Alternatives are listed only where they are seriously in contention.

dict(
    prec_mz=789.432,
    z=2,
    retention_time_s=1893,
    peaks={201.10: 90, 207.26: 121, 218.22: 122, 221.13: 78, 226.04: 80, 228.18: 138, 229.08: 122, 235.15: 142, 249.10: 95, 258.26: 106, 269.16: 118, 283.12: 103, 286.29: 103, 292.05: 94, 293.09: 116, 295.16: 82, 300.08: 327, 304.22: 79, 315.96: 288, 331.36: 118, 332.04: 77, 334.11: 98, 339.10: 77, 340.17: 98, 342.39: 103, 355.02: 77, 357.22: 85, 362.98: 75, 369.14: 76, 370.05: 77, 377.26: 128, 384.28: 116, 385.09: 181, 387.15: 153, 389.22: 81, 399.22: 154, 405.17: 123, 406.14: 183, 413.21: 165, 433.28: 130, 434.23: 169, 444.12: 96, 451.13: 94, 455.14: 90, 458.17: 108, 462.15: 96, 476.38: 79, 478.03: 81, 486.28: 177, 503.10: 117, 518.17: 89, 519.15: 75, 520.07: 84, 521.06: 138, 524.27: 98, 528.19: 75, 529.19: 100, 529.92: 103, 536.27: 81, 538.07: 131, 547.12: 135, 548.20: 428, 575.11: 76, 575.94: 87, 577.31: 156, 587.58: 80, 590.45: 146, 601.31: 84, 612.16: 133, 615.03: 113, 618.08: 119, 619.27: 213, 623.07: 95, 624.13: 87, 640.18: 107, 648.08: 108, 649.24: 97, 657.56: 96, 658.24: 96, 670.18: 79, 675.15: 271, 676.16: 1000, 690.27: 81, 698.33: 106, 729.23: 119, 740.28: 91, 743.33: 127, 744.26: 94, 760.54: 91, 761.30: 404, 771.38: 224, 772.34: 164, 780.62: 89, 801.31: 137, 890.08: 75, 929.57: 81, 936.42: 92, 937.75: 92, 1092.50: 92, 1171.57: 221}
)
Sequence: SVEAVYKGDGQLLAK (99%)
Modified residues: none
Monoisotopic mass: 1576.8461 Da
Explained intensity: 13%
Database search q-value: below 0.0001
Protein's organism: Bacillus subtilis
Measured neutral mass: 1576.849 Da
Identified fragments:
  201.10 y2-NH3
  218.22 y2
  315.96 b3
  331.36 y3
  369.14 b4-H2O
  370.05 b4-NH3
  387.15 b4
  444.12 y4
  458.17 a5
  486.28 b5
  780.62 prec-H2O++
  801.31 y8
  929.57 y9
  1092.50 y10

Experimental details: The sample analysed here came from Bacillus subtilis subsp. subtilis NCIB 3610 = ATCC 6051 = DSM 10. Sample conditions: strain: NCIB 3610; material: pellicle biofilm cells; time: 28 h. Protease: trypsin. Fragmentation | HCD. Expect fragment mass errors of up to 0.5 m/z.